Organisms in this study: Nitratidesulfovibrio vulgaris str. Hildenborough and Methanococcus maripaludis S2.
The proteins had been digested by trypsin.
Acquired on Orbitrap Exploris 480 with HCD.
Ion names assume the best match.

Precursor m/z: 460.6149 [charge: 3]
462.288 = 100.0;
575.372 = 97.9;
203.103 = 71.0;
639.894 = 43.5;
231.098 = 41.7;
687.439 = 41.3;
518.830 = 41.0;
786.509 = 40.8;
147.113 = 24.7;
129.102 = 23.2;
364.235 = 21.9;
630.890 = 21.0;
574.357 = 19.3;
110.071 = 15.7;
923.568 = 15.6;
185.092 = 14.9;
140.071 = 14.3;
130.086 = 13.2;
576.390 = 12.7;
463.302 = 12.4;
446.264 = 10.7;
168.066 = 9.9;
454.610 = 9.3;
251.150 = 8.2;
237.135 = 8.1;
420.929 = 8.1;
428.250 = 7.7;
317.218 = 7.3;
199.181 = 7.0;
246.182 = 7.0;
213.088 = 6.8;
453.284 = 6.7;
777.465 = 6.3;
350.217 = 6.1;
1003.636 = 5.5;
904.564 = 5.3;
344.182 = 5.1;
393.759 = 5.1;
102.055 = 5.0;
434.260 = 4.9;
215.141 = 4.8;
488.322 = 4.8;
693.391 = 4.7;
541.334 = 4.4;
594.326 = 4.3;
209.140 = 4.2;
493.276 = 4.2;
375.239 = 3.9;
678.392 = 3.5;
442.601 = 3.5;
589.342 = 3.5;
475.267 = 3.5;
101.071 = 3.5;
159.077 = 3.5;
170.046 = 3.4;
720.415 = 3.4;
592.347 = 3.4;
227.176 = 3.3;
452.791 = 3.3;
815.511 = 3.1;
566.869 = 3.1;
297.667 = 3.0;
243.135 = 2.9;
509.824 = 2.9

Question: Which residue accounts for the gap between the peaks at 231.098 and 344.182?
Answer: Observed difference: 113.084. Matching residue: leucine or isoleucine (L/I). Residue mass: 113.084.

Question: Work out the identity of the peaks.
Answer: 102.055 -> immonium E | 110.071 -> immonium H | 129.102 -> y1-H2O | 130.086 -> y1-NH3 | 147.113 -> y1 | 199.181 -> LL-CO internal | 203.103 -> a2 | 209.140 -> HV-CO internal | 213.088 -> b2-H2O | 215.141 -> EL-CO internal | 227.176 -> LL internal | 231.098 -> b2 | 237.135 -> HV internal | 243.135 -> EL internal | 246.182 -> y2 | 251.150 -> LH internal | 297.667 -> b5++ | 317.218 -> y3 | 344.182 -> b3 | 350.217 -> LHV internal | 364.235 -> LLH internal | 393.759 -> y7++ | 428.250 -> y4-H2O | 446.264 -> y4 | 453.284 -> y8-H2O++ | 454.610 -> prec-H2O+++ | 462.288 -> y8++ | 463.302 -> LLHV internal | 493.276 -> ELLH internal | 509.824 -> y9-H2O++ | 518.830 -> y9++ | 574.357 -> y5 | 575.372 -> y10++ | 594.326 -> b5 | 630.890 -> y11-H2O++ | 639.894 -> y11++ | 687.439 -> y6 | 693.391 -> b6 | 786.509 -> y7 | 923.568 -> y8

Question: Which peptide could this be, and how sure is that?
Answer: TELLHVIKEAVK (firm)

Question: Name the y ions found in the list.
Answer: y1, y2, y3, y4, y5, y6, y7, y8, y9, y10 and y11.

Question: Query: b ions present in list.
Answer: b2, b3, b5 and b6.

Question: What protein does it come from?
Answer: Conserved hypothetical archaeal protein (MMP0091, Q6M127, Methanococcus maripaludis), residues 95 to 106.